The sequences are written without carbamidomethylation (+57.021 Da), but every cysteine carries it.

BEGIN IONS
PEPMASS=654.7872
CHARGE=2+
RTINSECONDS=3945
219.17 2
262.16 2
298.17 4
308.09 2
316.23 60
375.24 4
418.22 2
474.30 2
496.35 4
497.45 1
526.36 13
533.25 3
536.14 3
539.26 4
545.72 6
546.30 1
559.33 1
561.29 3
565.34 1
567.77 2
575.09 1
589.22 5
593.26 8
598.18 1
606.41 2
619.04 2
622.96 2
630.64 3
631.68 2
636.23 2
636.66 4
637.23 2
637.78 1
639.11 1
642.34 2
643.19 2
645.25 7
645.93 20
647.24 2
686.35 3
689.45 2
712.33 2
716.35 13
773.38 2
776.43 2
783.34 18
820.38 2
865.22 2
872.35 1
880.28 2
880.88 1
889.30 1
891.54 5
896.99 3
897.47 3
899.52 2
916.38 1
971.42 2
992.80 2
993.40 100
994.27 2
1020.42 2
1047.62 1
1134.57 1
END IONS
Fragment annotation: 298.17 -> y3-H2O, 316.23 -> y3, 526.36 -> y5, 536.14 -> b4, 545.72 -> b9++, 589.22 -> b10++, 645.93 -> p-H2O++, 686.35 -> y6, 773.38 -> y7, 783.34 -> b6, 993.40 -> b8, 994.27 -> b8 iso1
Possible identities: {"KCSCSCPLPSL": 0.99}
Mods: only the fixed ones; Formula: C52H89N15O18S3; Precursor mass error: -5.6 ppm; Protein match: ShKT domain-containing protein (AB1Y20_022874, A0AB34JDC8); Residues: 186-196; Taxon: Prymnesium parvum; Neutral mass: 1307.560 Da; Stretches of unproven order: K1-C4, P7-L8

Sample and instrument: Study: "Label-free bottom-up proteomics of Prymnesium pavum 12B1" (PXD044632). This sample is of Prymnesium parvum origin. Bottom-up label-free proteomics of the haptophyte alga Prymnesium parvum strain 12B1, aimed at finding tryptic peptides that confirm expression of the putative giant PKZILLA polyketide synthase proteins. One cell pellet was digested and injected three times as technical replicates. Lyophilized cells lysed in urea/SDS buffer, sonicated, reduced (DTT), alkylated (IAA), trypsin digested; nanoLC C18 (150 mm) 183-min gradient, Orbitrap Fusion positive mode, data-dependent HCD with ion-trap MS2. Recorded for this sample: strain: 12B1; material: lyophilized cell pellet; extract: tryptic peptides (urea/SDS lysate). Enzyme used for proteolysis: trypsin. Instrument = Orbitrap Fusion; fragmentation = CID. MS2 resolution: low (0.5 m/z tolerance).